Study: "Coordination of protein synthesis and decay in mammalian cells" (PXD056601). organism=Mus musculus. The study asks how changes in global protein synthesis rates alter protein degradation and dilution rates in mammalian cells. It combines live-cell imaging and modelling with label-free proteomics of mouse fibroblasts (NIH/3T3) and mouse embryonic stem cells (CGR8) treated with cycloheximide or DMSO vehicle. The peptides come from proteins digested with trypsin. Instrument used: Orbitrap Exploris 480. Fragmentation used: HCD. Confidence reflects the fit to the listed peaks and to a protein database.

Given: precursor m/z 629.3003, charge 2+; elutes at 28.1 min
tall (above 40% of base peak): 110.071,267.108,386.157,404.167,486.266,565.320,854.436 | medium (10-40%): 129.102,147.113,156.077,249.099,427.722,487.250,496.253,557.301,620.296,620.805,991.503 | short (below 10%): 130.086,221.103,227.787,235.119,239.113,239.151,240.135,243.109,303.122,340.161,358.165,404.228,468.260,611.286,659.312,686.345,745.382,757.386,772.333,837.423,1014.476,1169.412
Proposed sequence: EHHPAEAPGGQK (near certain, 99%)
Mods: none; Chemical formula: C53H80N18O18; Calculated monoisotopic mass: 1256.5898 Da; Bonds covered: 7 of 11; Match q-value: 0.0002
Assignments: 147.113: y1, 486.266: y5, 557.301: y6, 686.345: y7, 757.386: y8, 854.436: y9, 427.722: y9(2+), 991.503: y10, 496.253: y10(2+), 267.108: b2, 404.167: b3, 772.333: b7, 129.102: y1-H2O, 130.086: y1-NH3, 487.250: y10-H2O(2+), 249.099: b2-H2O, 386.157: b3-H2O, 239.113: a2, 620.296: precursor-H2O(2+), 235.119: HP internal, 243.109: GGQ internal, 340.161: PGGQ internal, 110.071: H immonium